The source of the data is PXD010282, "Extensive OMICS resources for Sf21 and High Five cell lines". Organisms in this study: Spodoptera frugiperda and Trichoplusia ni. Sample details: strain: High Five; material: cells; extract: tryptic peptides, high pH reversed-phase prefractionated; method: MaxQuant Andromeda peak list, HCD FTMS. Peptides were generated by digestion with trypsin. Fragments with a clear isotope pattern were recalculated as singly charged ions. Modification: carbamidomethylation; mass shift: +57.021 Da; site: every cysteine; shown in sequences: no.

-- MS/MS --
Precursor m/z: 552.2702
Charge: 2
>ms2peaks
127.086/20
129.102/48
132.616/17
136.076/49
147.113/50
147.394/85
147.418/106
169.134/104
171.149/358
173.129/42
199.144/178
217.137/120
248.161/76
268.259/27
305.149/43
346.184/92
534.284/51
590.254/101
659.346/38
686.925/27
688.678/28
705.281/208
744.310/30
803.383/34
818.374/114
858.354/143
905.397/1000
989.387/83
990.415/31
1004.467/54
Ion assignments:
171.149 → a(2)+
199.144 → b(2)+
346.184 → y(3)+
590.254 → y(5)+
705.281 → y(6)+
905.397 → y(8)+
1004.467 → y(9)+
Putative IDs: {"VVSLDEDNGR": "99%"}
Mods: none
Elemental formula: C44H74N14O19
Error: +0.3 ppm
Matched intensity: 59%
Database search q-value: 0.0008
Neutral mass: 1102.526 Da
Residues whose order the peaks leave open: S3-L4, E6-D7, N8-R10